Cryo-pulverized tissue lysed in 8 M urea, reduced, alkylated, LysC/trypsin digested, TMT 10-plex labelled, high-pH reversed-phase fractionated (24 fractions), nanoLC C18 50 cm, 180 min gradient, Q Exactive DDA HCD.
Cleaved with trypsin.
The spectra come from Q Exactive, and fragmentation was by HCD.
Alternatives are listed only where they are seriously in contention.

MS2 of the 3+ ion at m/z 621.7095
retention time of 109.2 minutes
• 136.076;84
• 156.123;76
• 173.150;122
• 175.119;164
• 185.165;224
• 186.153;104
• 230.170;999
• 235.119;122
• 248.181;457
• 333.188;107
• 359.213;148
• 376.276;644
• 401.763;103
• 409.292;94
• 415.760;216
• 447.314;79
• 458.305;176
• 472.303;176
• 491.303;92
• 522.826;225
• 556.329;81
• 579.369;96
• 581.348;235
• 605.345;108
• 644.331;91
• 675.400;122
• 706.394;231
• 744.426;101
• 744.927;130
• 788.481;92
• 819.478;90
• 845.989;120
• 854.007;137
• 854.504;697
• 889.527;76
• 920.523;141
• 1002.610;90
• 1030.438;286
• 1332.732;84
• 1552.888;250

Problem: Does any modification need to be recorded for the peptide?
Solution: Yes, it carries a TMT 6/10/11-plex tag on the N-terminus, a TMT 6/10/11-plex tag on K3 and a TMT 6/10/11-plex tag on K10.

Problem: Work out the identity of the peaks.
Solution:
376.276: y1
491.303: y2
605.345: y3
706.394: y4
819.478: y5
920.523: y6
359.213: b1
415.760: b3^2+
472.303: b4^2+
522.826: b5^2+
579.369: b6^2+
744.426: b9^2+
230.170: cleaved tag
744.927: b9^2+ iso1

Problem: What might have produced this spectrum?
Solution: (tmt)-ENK(tmt)ITITNDK(tmt), probability 0.99

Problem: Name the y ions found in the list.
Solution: y1, y2, y3, y4, y5 and y6.

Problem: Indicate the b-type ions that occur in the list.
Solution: b1, b3, b4, b5, b6 and b9.

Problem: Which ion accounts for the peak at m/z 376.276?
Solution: Identity of m/z 376.276: y1 - the last residue (K), charge 1+.